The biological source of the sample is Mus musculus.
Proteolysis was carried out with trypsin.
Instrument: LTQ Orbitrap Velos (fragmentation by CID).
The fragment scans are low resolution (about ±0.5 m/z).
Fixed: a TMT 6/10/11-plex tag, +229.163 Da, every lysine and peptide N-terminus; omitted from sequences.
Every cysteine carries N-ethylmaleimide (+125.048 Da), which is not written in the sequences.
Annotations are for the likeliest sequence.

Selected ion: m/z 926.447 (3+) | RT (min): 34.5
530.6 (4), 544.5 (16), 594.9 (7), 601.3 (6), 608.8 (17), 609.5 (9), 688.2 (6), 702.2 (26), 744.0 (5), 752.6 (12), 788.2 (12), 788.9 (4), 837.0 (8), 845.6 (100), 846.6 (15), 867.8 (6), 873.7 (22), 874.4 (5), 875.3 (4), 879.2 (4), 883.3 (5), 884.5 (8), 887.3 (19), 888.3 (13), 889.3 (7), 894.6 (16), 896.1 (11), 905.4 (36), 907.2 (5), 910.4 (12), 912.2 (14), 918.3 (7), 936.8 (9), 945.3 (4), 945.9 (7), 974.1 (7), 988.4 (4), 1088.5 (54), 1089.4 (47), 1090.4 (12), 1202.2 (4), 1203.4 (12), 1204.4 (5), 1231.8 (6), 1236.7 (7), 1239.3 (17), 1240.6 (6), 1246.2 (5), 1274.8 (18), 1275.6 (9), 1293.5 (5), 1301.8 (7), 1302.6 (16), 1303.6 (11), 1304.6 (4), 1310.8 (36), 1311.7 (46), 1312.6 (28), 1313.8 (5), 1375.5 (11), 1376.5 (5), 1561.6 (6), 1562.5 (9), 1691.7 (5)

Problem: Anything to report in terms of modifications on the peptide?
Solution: Negative.

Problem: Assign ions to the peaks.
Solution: 1088.5 y8; 1203.4 y9; 1274.8 y10; 1375.5 y11; 688.2 y11^2+; 1561.6 y13; 910.4 y15^2+; 1239.3 y19^2+; 601.3 b4; 544.5 b6^2+; 608.8 b7^2+; 702.2 b9^2+; 752.6 b10^2+; 788.2 b11^2+; 896.1 b13^2+; 974.1 b15^2+; 1236.7 b18-H2O^2+; 845.6 b12^2+ or y14^2+; 887.3 b13-H2O^2+ or b13-NH3^2+; 936.8 b14-H2O^2+ or b14-NH3^2+; 1204.4 y9 iso1; 1275.6 y10 iso1; 1376.5 y11 iso1

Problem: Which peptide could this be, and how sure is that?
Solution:
1) AGNEKEEGETADTVGCCSLR: 0.99

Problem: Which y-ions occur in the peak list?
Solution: y8, y9, y10, y11, y13, y15 and y19.

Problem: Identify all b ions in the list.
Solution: b4, b6, b7, b9, b10, b11, b13 and b15.

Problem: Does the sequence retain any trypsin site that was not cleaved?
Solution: The number of missed sites is 1: after K5.

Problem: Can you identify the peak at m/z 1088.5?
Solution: Ion: y8. m/z: 1088.5. Corresponds to the last 8 residues (TVGCCSLR), charge 1+.